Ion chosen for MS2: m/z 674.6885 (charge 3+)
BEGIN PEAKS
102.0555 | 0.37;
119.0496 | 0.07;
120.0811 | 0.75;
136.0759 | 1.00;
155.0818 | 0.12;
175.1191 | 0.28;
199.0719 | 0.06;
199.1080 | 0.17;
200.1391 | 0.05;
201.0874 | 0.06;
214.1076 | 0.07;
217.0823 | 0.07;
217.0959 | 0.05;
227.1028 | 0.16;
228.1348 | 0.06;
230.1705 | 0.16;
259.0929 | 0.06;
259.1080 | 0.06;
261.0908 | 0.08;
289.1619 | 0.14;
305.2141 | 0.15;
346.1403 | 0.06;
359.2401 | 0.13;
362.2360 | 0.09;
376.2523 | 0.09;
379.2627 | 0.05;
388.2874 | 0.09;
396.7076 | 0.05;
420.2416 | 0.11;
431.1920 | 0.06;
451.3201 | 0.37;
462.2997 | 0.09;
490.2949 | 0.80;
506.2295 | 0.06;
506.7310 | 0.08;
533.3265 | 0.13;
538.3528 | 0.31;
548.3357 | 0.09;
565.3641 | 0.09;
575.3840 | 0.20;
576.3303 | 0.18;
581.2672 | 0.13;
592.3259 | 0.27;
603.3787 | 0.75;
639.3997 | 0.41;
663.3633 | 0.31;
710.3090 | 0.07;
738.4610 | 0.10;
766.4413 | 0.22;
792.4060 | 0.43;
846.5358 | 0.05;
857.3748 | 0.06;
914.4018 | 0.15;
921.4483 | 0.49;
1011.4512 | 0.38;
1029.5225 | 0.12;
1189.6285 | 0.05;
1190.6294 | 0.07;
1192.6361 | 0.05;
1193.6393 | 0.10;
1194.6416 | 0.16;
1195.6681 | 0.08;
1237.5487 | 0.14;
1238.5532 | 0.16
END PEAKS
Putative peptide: (+304.21)-ASEAEEFSEVTSK(+304.21)
Confidence in the match: 99%
PTMs: a TMTpro tag on the N-terminus and a TMTpro tag on K13; Intensity explained: 34%; Organism: Arabidopsis thaliana; Measured neutral mass: 2021.044 Da; Peptide ends: one end was not made by the enzyme; Residues the ladder does not order: S2-E3, F7-E9
Explained peaks: y(1) at 451.3201 | y(2) at 538.3528 | y(3) at 639.3997 | y(4) at 738.4610 | b(1) at 376.2523 | b(3) at 592.3259 | b(4) at 663.3633 | b(5) at 792.4060 | b(6) at 921.4483 | immonium E at 102.0555 | immonium F at 120.0811 | whole tag at 305.2141

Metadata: The analysed material came from Arabidopsis thaliana. Protease for the digest: trypsin. The instrument was Q Exactive HF, and the fragmentation method was HCD.